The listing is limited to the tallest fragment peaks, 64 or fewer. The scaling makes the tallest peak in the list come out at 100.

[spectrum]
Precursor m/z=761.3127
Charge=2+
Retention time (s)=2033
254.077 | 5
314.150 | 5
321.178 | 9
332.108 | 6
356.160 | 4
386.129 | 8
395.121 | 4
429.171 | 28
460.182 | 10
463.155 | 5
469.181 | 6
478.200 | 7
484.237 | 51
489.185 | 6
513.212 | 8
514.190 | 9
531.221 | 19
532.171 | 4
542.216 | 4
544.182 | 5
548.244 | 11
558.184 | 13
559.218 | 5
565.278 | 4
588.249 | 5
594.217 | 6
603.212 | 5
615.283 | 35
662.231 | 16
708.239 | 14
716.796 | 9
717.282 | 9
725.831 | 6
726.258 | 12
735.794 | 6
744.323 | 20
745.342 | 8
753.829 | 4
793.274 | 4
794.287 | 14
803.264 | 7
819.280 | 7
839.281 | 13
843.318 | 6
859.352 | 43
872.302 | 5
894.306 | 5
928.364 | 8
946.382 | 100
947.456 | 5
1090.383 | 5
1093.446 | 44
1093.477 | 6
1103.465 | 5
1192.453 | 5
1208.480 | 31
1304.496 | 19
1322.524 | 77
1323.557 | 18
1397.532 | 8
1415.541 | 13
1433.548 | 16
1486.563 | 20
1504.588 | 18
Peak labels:
ion	m/z
y3+	321.178
y4+	484.237
y5+	615.283
y6+	744.323
y7+	859.352
y8+	946.382
y9+	1093.446
y10+	1208.480
y11+	1322.524
b3+	314.150
b4+	429.171
y8-H2O+	928.364
y11-H2O+	1304.496
y12-NH3+	1433.548
y12-H2O++	716.796
y12-NH3++	717.282
b5-NH3+	559.218
int. SDE	332.108
Proposed sequence: AQNDFSDEMYSSK 0.99
Mods: none
Calculated monoisotopic mass: 1520.6089 Da
Share of listed intensity explained: 58%
Backbone bonds with an ion: 9 of 12
Source protein: Complement component C7 (c7a, A0A8C9X028)
Measured neutral mass: 1520.611 Da
Order not shown by the fragments: A1-Q2, S11-K13

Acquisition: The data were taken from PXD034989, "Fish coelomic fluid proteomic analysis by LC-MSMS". enzyme=trypsin. Data were collected on timsTOF Pro.